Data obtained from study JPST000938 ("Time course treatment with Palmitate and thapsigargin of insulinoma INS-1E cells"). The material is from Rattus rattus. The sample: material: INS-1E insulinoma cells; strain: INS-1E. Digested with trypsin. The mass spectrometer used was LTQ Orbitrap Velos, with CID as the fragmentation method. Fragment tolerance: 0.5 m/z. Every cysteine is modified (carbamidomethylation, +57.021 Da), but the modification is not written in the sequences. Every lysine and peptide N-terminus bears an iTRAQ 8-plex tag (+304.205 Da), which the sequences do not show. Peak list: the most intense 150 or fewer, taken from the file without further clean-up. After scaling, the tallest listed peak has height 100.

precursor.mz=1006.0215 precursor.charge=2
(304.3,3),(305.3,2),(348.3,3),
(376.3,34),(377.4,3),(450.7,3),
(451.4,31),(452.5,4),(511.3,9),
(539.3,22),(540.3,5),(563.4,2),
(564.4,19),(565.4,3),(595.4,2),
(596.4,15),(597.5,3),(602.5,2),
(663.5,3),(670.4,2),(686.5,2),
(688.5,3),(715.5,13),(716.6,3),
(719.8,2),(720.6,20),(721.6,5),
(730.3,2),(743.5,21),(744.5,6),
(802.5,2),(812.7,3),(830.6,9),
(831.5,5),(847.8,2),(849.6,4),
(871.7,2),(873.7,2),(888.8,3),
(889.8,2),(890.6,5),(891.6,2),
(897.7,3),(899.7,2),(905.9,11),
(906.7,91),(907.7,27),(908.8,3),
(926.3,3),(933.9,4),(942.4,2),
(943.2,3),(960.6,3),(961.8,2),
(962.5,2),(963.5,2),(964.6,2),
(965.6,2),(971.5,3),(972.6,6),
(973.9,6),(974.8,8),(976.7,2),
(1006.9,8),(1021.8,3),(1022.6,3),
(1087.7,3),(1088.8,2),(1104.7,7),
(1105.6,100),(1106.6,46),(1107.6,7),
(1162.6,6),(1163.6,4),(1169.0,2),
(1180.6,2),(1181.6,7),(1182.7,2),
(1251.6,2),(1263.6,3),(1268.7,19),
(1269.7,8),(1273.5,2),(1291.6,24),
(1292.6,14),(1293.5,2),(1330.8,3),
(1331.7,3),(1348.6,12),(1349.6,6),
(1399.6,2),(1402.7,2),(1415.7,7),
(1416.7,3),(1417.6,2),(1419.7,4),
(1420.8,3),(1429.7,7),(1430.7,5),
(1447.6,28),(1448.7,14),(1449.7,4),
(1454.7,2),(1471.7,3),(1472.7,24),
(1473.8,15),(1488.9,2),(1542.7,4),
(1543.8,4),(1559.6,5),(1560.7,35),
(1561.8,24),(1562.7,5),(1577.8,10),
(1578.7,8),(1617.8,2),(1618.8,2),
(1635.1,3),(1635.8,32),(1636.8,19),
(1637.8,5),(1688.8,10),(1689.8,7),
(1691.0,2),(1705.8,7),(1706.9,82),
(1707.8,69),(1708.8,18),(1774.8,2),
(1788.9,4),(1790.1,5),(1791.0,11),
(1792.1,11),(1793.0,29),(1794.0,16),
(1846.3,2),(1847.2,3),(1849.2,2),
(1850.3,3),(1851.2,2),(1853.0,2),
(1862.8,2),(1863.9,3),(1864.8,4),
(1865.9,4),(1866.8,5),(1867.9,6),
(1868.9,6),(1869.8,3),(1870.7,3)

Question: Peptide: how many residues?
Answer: 13 residues long.

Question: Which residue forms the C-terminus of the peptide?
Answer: That is lysine (K).

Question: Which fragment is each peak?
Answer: 451.4 = y1 +K, 564.4 = y2 +L, 663.5 = y3 +V, 720.6 = y4 +G, 849.6 = y5 +E, 906.7 = y6 +G, 1021.8 = y7 +D, 1181.6 = y8 +C, 1268.7 = y9 +S, 1415.7 = y10 +F, 1472.7 = y11 +G, 1635.8 = y12 +Y, 376.3 = b1 +A, 539.3 = b2 +Y, 596.4 = b3 +G, 743.5 = b4 +F, 830.6 = b5 +S, 1105.6 = b7 +CD, 1162.6 = b8 +G, 1291.6 = b9 +E, 1348.6 = b10 +G, 1447.6 = b11 +V, 1560.7 = b12 +L, 1454.7 = y11-H2O, 1429.7 = b11-H2O, 348.3 = a1, 511.3 = a2, 715.5 = a4, 962.5 = a6, 1263.6 = a9, 1419.7 = a11, 377.4 = b1 M+1, 452.5 = y1 M+1, 540.3 = b2 M+1, 565.4 = y2 M+1, 597.5 = b3 M+1, 721.6 = y4 M+1, 744.5 = b4 M+1, 907.7 = y6 M+1, 1106.6 = b7 M+1, 1182.7 = y8 M+1, 1269.7 = y9 M+1, 1292.6 = b9 M+1, 1349.6 = b10 M+1, 1416.7 = y10 M+1, 1430.7 = b11-H2O M+1, 1448.7 = b11 M+1, 1473.8 = y11 M+1, 1561.8 = b12 M+1, 1636.8 = y12 M+1

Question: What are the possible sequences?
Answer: AYGFSCDGEGVLK
Confidence in the match: 99%
Next best: none

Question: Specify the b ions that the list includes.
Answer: b1, b2, b3, b4, b5, b7, b8, b9, b10, b11 and b12.

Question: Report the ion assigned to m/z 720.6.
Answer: Ion y4 is the peak at m/z 720.6: the last 4 residues (GVLK), charge 1+.

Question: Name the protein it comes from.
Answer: Protein C10 (Grcc10, A6ILJ7, Rattus norvegicus), residues 68 to 80; the same sequence is also encoded elsewhere (other genes: 1).